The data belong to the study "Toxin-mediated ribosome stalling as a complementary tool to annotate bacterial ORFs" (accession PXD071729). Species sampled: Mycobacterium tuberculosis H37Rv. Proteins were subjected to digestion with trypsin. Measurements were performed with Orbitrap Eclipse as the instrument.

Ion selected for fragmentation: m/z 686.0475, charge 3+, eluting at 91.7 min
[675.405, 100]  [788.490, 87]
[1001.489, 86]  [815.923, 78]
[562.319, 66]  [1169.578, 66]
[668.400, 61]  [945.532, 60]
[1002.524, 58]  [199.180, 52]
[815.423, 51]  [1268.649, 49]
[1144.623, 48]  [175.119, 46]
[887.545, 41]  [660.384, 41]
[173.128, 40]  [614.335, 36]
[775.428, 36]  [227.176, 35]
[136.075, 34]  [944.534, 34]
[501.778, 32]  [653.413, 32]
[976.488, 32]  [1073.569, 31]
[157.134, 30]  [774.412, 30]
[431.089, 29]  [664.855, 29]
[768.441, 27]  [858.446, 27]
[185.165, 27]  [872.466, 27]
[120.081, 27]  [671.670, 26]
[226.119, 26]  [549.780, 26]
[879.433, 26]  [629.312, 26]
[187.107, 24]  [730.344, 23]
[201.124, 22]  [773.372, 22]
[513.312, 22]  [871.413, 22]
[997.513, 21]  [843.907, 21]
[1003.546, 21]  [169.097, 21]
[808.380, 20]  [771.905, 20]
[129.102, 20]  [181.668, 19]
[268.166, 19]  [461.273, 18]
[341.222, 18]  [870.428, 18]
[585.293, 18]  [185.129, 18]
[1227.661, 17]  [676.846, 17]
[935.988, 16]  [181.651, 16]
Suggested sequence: LDTALRDSEPAVILTTAAAK, probability 90%
Mods: none; Chemical formula: C89H154N24O31; Theoretical neutral mass: 2055.1212 Da; Error: -0.2 ppm; Backbone bonds with an ion: 7 of 19; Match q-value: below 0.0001; Source protein: Acyl-AMP synthetase (fadD31, I6Y7V6); Residues: 134-153; Organism: Mycobacterium tuberculosis; Observed mass: 2055.121 Da; Residues the ladder does not order: L1-E9, T16-K20
Ion assignments: 129.10 -> y1-18 | 201.12 -> a2 | 268.17 -> internal PAV | 461.27 -> y5 | 549.78 -> b10^2 | 562.32 -> y6 | 585.29 -> b11^2 | 675.41 -> y7 | 788.49 -> y8 | 1001.49 -> b9 | 1169.58 -> b11 | 1268.65 -> b12